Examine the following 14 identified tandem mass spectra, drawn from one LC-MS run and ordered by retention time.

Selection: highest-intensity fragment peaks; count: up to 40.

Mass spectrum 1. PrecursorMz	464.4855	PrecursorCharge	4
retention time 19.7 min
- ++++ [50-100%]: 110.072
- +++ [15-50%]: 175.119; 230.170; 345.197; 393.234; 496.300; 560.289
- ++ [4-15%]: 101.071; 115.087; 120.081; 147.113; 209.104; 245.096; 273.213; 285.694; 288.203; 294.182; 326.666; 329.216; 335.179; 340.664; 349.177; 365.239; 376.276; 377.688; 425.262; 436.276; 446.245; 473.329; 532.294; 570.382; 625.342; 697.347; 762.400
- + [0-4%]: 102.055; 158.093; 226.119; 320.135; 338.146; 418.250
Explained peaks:
175.119,y1
288.203,y2
425.262,y3
496.300,y4
625.342,y5
762.400,y6
345.197,b1
446.245,b2
560.289,b3
697.347,b4
349.177,b4^2+
377.688,b5^2+
158.093,y1-NH3
340.664,b4-NH3^2+
418.250,a2
532.294,a3
209.104,int. AH
226.119,int. PQ
320.135,int. HEA-H2O
338.146,int. HEA
101.071,immonium Q
102.055,immonium E
110.072,immonium H
230.170,intact tag
Top hit: [TMT6plex]-DTNHGPQNHEAHLR
Confidence: 0.99
Also possible: -
PTMs: a TMT 6/10/11-plex tag on the N-terminus | Elemental formula: C74[13C]4H120N27[15N]O25 | Mass error: +2.4 ppm | Protein match: Cytosolic 10-formyltetrahydrofolate dehydrogenase (Aldh1l1, Q8R0Y6) | Order not fixed by the main ion series: P6-N8

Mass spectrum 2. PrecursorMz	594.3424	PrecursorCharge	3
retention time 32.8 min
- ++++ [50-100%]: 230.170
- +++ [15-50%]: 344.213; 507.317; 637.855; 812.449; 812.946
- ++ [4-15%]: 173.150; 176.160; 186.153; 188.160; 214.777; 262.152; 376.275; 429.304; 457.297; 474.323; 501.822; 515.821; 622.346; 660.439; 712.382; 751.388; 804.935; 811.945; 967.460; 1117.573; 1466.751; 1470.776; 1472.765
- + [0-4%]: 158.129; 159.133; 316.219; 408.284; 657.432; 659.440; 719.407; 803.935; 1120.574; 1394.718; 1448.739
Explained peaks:
376.275,y1
507.317,y2
622.346,y3
751.388,y4
967.460,y6
719.407,y8^2+
344.213,b1
457.297,b2
515.821,b5^2+
637.855,b7^2+
316.219,a1
429.304,a2
230.170,intact tag
Top hit: [TMT6plex]-NLK[TMT6plex]SEEDMK[TMT6plex]
Confidence: 0.99
Also possible: -
PTMs: a TMT 6/10/11-plex tag on the N-terminus, a TMT 6/10/11-plex tag on K3 and a TMT 6/10/11-plex tag on K9 | Elemental formula: C68[13C]12H136N15[15N]3O24S | Mass error: +2.5 ppm | Protein match: Myoglobin (Mb, P04247) | Order not fixed by the main ion series: S4-E5

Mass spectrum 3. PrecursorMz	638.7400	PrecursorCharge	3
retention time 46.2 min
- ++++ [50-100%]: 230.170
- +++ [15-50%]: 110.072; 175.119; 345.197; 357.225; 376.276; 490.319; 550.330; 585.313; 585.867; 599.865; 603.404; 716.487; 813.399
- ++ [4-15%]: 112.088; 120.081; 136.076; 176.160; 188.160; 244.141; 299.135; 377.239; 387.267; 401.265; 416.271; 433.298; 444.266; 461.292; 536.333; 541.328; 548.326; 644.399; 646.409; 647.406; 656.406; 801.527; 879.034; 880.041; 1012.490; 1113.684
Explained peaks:
376.276,y1
490.319,y2
603.404,y3
716.487,y4
1113.684,y8
345.197,b1
444.266,b2
801.527,b3
401.265,b3^2+
550.330,b6^2+
599.865,b7^2+
656.406,b8^2+
541.328,b6-H2O^2+
647.406,b8-H2O^2+
416.271,a2
299.135,int. PSN
230.170,intact tag
Top hit: [TMT6plex]-DVK[TMT6plex]PSNVLINK[TMT6plex]
Confidence: 0.99
Also possible: -
PTMs: a TMT 6/10/11-plex tag on the N-terminus, a TMT 6/10/11-plex tag on K3 and a TMT 6/10/11-plex tag on K11 | Elemental formula: C78[13C]12H155N18[15N]3O23 | Mass error: +3.3 ppm | Protein match: Dual specificity mitogen-activated protein kinase kinase 3 (Map2k3, O09110) | Order not fixed by the main ion series: P4-N6

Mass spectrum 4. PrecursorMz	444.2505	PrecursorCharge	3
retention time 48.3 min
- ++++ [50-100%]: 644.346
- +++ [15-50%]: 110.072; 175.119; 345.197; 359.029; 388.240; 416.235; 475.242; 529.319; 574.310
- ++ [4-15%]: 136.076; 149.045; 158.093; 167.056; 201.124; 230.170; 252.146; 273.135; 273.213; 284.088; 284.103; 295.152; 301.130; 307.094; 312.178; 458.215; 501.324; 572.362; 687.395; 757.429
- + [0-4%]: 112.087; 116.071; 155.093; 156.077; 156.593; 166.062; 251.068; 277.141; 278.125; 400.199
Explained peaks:
175.119,y1
312.178,y2
156.593,y2^2+
475.242,y3
574.310,y4
687.395,y5
345.197,b1
416.235,b2
529.319,b3
644.346,b4
757.429,b5
158.093,y1-NH3
295.152,y2-NH3
458.215,y3-NH3
388.240,a2
501.324,a3
273.135,int. YH-CO
301.130,int. YH
400.199,int. VYH
110.072,immonium H
112.087,immonium R-NH3
136.076,immonium Y
230.170,intact tag
Top hit: [TMT6plex]-DALDIVYHR
Confidence: 0.99
Also possible: -
PTMs: a TMT 6/10/11-plex tag on the N-terminus | Elemental formula: C57[13C]4H96N15[15N]O17 | Mass error: +4.0 ppm | Protein match: Nebulin (Neb, A0A571BF58) | Order not fixed by the main ion series: none

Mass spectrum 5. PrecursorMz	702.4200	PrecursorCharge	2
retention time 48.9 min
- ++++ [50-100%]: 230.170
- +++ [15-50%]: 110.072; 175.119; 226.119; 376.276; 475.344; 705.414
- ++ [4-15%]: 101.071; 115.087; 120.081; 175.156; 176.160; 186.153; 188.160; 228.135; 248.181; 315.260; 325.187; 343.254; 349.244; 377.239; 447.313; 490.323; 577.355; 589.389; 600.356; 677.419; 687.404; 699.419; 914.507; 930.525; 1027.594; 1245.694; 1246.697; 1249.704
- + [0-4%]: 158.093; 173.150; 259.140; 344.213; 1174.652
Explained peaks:
175.119,y1
699.419,y6
914.507,y8
1027.594,y9
377.239,b1
490.323,b2
577.355,b3
705.414,b4
930.525,b6
158.093,y1-NH3
259.140,y2-NH3
687.404,b4-H2O
349.244,a1
677.419,a4
325.187,int. PQV
101.071,immonium Q
120.081,immonium F
230.170,intact tag
Top hit: [TMT6plex]-FLSQPQVVTR
Confidence: 0.99
Also possible: -
PTMs: a TMT 6/10/11-plex tag on the N-terminus | Elemental formula: C61[13C]4H107N16[15N]O17 | Mass error: +8.5 ppm | Order not fixed by the main ion series: P5-Q6, V7-T9

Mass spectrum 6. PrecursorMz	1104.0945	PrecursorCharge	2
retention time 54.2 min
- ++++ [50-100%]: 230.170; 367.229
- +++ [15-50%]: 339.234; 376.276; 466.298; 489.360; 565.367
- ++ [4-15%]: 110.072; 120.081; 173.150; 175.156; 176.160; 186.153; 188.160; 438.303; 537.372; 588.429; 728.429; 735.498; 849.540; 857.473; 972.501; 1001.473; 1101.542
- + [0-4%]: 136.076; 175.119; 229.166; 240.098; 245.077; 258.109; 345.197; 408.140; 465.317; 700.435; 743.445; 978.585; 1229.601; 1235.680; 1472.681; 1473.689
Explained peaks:
376.276,y1
489.360,y2
588.429,y3
735.498,y4
849.540,y5
978.585,y6
1235.680,y8
367.229,b1
466.298,b2
565.367,b3
728.429,b4
857.473,b5
972.501,b6
1101.542,b7
1229.601,b8
1472.681,b10
339.234,a1
438.303,a2
537.372,a3
700.435,a4
240.098,int. EQ-H2O
245.077,int. ED
258.109,int. EQ
408.140,int. YED
110.072,immonium H
120.081,immonium F
136.076,immonium Y
230.170,intact tag
1473.689,b10 isotope
Top hit: [TMT6plex]-HVVYEDEQENFVLK[TMT6plex]
Confidence: 0.99
Also possible: -
PTMs: a TMT 6/10/11-plex tag on the N-terminus and a TMT 6/10/11-plex tag on K14 | Elemental formula: C95[13C]8H157N21[15N]2O30 | Mass error: +3.1 ppm | Protein match: Obscurin (Obscn, A2AAJ9) | Order not fixed by the main ion series: none

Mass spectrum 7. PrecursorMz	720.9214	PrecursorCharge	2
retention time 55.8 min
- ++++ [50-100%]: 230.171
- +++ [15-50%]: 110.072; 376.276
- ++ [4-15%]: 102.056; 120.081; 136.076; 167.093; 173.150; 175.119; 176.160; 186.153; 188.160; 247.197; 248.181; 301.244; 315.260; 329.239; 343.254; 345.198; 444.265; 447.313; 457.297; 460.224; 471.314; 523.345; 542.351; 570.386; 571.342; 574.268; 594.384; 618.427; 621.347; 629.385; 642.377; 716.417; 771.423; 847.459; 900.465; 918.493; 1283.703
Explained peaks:
376.276,y1
523.345,y2
594.384,y3
343.254,b1
471.314,b2
542.351,b3
629.385,b4
716.417,b5
847.459,b6
918.493,b7
315.260,a1
120.081,immonium F
230.171,intact tag
Top hit: [TMT6plex]-IQASSMAFK[TMT6plex]
Confidence: 0.99
Also possible: -
PTMs: a TMT 6/10/11-plex tag on the N-terminus and a TMT 6/10/11-plex tag on K9 | Elemental formula: C59[13C]8H111N13[15N]2O17S | Mass error: +4.9 ppm | Protein match: Transgelin-2 (Tagln2, Q9WVA4) | Order not fixed by the main ion series: none

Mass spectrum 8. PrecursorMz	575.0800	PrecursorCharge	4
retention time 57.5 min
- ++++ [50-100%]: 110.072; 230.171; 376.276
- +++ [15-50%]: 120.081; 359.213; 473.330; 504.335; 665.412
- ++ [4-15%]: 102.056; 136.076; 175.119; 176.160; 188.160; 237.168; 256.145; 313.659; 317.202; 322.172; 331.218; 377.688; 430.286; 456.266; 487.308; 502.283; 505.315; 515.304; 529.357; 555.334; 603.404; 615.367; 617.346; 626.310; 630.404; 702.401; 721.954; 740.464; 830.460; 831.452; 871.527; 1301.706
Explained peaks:
376.276,y1
473.330,y2
237.168,y2^2+
359.213,b1
456.266,b2
555.334,b3
702.401,b4
831.452,b5
617.346,b8^2+
331.218,a1
102.056,immonium E
110.072,immonium H
120.081,immonium F
136.076,immonium Y
230.171,intact tag
Top hit: [TMT6plex]-EPVFEFVRPPPYHPK[TMT6plex]
Confidence: 0.99
Also possible: -
PTMs: a TMT 6/10/11-plex tag on the N-terminus and a TMT 6/10/11-plex tag on K15 | Elemental formula: C106[13C]8H167N23[15N]2O25 | Mass error: +5.9 ppm | Protein match: Large ribosomal subunit protein mL38 (Mrpl38, Q8K2M0) | Order not fixed by the main ion series: F6-R8, P9-H13

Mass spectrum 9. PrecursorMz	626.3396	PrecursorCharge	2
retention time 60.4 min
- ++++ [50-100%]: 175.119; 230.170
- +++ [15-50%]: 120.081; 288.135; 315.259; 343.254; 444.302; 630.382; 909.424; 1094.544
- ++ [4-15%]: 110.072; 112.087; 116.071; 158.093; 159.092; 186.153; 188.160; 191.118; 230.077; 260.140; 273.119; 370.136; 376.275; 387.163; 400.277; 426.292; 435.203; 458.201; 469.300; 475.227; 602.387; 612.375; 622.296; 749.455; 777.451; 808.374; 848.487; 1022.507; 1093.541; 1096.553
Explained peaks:
175.119,y1
475.227,y4
622.296,y5
808.374,y6
909.424,y7
343.254,b1
444.302,b2
630.382,b3
777.451,b4
848.487,b5
158.093,y1-NH3
273.119,y2-NH3
387.163,y3-NH3
458.201,y4-NH3
426.292,b2-H2O
612.375,b3-H2O
315.259,a1
602.387,a3
749.455,a4
230.077,int. ND
260.140,int. TW-CO
288.135,int. TW
435.203,int. TWF
112.087,immonium R-NH3
120.081,immonium F
159.092,immonium W
230.170,intact tag
Top hit: [TMT6plex]-ITWFANDR
Confidence: 0.99
Also possible: -
PTMs: a TMT 6/10/11-plex tag on the N-terminus | Elemental formula: C55[13C]4H87N14[15N]O15 | Mass error: +2.9 ppm | Protein match: Titin (Ttn, A2ASS6) | Order not fixed by the main ion series: N6-D7

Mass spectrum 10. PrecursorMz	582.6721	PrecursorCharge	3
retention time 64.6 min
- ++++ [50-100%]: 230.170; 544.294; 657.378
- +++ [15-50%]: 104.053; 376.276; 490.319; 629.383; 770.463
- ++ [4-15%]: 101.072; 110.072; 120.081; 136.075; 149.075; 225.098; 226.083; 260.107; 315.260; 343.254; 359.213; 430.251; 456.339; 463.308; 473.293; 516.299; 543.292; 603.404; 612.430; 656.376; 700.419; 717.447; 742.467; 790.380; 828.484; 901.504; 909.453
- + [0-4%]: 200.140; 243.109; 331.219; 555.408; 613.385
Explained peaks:
376.276,y1
490.319,y2
603.404,y3
717.447,y4
359.213,b1
430.251,b2
544.294,b3
657.378,b4
770.463,b5
901.504,b6
473.293,y2-NH3
700.419,y4-NH3
828.484,y5-NH3
331.219,a1
516.299,a3
629.383,a4
742.467,a5
243.109,int. QN
260.107,int. MQ
101.072,immonium Q
104.053,immonium M
230.170,intact tag
Top hit: [TMT6plex]-EANLLMQNLNK[TMT6plex]
Confidence: 0.99
Also possible: -
PTMs: a TMT 6/10/11-plex tag on the N-terminus and a TMT 6/10/11-plex tag on K11 | Elemental formula: C70[13C]8H134N18[15N]2O22S | Mass error: +1.9 ppm | Order not fixed by the main ion series: none

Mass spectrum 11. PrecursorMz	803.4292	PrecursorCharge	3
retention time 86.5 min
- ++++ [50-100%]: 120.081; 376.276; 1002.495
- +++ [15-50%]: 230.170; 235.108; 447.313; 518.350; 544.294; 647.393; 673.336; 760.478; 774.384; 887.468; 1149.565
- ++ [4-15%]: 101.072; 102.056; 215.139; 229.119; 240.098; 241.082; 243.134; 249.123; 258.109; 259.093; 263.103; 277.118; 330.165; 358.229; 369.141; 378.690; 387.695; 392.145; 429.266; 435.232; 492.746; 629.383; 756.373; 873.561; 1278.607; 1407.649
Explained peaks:
376.276,y1
447.313,y2
518.350,y3
647.393,y4
760.478,y5
873.561,y6
358.229,b1
429.266,b2
544.294,b3
673.336,b4
774.384,b5
887.468,b6
1002.495,b7
1149.565,b8
1278.607,b9
1407.649,b10
629.383,y4-H2O
756.373,b5-H2O
215.139,int. TL
229.119,int. LD
235.108,int. DF-CO
240.098,int. EQ-H2O
241.082,int. EE-H2O
243.134,int. LE
249.123,int. FE-CO
258.109,int. EQ
259.093,int. EE
263.103,int. DF
277.118,int. FE
330.165,int. TLD
392.145,int. DFE
101.072,immonium Q
102.056,immonium E
120.081,immonium F
230.170,intact tag
Top hit: [TMT6plex]-QADETLDFEEQILEAAK[TMT6plex]
Confidence: 0.99
Also possible: -
PTMs: a TMT 6/10/11-plex tag on the N-terminus and a TMT 6/10/11-plex tag on K17 | Elemental formula: C100[13C]8H172N22[15N]2O37 | Mass error: +5.5 ppm | Protein match: Talin-2 (Tln2, Q71LX4) | Order not fixed by the main ion series: none

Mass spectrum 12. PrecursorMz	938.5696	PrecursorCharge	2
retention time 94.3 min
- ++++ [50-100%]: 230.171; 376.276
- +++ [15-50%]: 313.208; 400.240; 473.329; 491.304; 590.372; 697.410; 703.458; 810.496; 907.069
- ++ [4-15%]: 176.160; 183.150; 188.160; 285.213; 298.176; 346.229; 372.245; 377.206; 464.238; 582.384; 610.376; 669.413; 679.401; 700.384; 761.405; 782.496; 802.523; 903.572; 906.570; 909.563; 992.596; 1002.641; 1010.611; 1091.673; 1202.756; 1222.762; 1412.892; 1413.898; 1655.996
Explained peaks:
376.276,y1
491.304,y2
590.372,y3
703.458,y4
802.523,y5
903.572,y6
1002.641,y7
1202.756,y9
1412.892,y11
377.206,b1
464.238,b2
761.405,b5
400.240,b2-CH4SO
610.376,b4-CH4SO
697.410,b5-CH4SO
810.496,b6-CH4SO
909.563,b7-CH4SO
1010.611,b8-CH4SO
1222.762,b10-CH4SO
906.570,prec-CH4SO^2+
298.176,int. SPL
230.171,intact tag
Top hit: [TMT6plex]-M[Oxidation]SPLSIVTVLVDK[TMT6plex]
Confidence: 0.99
Also possible: -
PTMs: a TMT 6/10/11-plex tag on the N-terminus, oxidation on M1 and a TMT 6/10/11-plex tag on K13 | Elemental formula: C79[13C]8H152N16[15N]2O24S | Mass error: +4.8 ppm | Protein match: Acyl-coenzyme A thioesterase 9, mitochondrial (Acot9, Q9R0X4) | Order not fixed by the main ion series: P3-L4

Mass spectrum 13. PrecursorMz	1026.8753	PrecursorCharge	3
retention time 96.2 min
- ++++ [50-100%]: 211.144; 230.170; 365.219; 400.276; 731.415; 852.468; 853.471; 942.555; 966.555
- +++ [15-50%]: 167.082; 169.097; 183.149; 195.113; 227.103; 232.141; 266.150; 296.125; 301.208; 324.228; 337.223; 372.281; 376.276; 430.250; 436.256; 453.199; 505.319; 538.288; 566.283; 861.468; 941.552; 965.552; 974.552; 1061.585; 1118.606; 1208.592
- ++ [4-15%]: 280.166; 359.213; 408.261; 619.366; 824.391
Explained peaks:
232.141,y2
824.391,y8
1208.592,y12
619.366,b3
861.468,b5
974.552,b6
1061.585,b7
1118.606,b8
230.170,intact tag
Top hit: [TMT6plex]-LFENQLSGPESIVNIGDVLFTGTADGR
Confidence: 0.90
Also possible: -
PTMs: a TMT 6/10/11-plex tag on the N-terminus | Elemental formula: C133[13C]4H217N34[15N]O45 | Mass error: +5.5 ppm | Protein match: Adipocyte plasma membrane-associated protein (Apmap, Q9D7N9) | Order not fixed by the main ion series: L1-E3, N4-Q5, P9-I15, G16-L19, F20-D25, G26-R27
Looks chimeric with: [TMT6plex]-AVPPEEIPPAVAPSIPLLLPLPEEK[TMT6plex]/3 at m/z 1025.61, with y1 376.276, b2 400.276, y2 505.319, y4 731.415, b6 852.468, y6 941.552, b7 965.552

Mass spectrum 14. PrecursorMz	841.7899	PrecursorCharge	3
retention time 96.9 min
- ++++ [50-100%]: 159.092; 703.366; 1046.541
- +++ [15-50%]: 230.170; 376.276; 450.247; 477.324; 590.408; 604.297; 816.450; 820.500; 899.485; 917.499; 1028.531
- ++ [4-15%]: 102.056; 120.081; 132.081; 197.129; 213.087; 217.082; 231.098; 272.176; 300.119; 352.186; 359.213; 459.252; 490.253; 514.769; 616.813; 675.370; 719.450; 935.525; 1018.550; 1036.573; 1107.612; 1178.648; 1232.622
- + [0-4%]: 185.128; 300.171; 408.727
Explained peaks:
376.276,y1
477.324,y2
590.408,y3
719.450,y4
820.500,y5
935.525,y6
1036.573,y7
1107.612,y8
1178.648,y9
359.213,b1
490.253,b2
604.297,b3
703.366,b4
816.450,b5
917.499,b6
1046.541,b7
1232.622,b8
899.485,b6-H2O
1028.531,b7-H2O
675.370,a4
1018.550,a7
185.128,int. LA
213.087,int. TE-H2O
217.082,int. TD
231.098,int. TE
272.176,int. WL-CO
300.171,int. WL
102.056,immonium E
159.092,immonium W
230.170,intact tag
Top hit: [TMT6plex]-EMNVLTEWLAATDTELTK[TMT6plex]
Confidence: 0.99
Also possible: -
PTMs: a TMT 6/10/11-plex tag on the N-terminus and a TMT 6/10/11-plex tag on K18 | Elemental formula: C106[13C]8H185N23[15N]2O36S | Mass error: +5.3 ppm | Protein match: Dystrophin (Dmd, P11531) | Order not fixed by the main ion series: none

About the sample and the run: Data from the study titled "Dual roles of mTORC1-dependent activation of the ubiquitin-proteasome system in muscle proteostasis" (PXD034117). The sample originates from Mus musculus. The sample was digested using trypsin. For these measurements the instrument was Q Exactive HF.